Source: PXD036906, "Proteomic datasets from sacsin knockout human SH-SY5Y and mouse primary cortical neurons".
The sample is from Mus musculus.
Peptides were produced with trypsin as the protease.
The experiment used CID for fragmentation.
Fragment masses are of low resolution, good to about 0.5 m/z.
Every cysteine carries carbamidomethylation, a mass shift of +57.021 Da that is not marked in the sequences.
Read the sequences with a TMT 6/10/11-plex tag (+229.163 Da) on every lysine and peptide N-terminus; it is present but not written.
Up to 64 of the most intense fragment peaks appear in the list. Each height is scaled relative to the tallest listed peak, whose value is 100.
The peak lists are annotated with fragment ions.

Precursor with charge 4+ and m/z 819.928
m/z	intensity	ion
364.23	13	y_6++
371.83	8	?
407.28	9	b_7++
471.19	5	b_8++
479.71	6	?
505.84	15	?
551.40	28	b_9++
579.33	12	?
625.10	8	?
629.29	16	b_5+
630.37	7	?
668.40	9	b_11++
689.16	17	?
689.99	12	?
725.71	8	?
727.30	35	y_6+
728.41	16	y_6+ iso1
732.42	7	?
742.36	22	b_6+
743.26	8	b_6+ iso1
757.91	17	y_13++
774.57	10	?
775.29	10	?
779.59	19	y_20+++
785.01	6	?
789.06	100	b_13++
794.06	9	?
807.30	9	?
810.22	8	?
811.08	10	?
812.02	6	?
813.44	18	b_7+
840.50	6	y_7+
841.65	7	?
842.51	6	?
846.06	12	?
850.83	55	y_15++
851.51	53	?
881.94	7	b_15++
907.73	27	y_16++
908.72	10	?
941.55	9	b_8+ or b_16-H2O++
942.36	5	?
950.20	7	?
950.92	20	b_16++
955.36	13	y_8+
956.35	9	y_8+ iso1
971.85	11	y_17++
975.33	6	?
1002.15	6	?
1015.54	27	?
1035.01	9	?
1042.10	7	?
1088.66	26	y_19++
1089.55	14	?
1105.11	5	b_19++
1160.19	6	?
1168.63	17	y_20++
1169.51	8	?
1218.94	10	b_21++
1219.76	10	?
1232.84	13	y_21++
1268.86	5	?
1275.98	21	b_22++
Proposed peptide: LGGTALAQCFSQLGEHPPDLDLPENLVR 99%
PTMs: only the fixed ones; Molecular formula: C141[13C]4H231N38[15N]O45S; Calculated mass: 3275.6812 Da; Matched intensity: 61%; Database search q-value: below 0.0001; Protein: Phosphoribosylformylglycinamidine synthase (Pfas, Q5SUR0); Organism: Mus musculus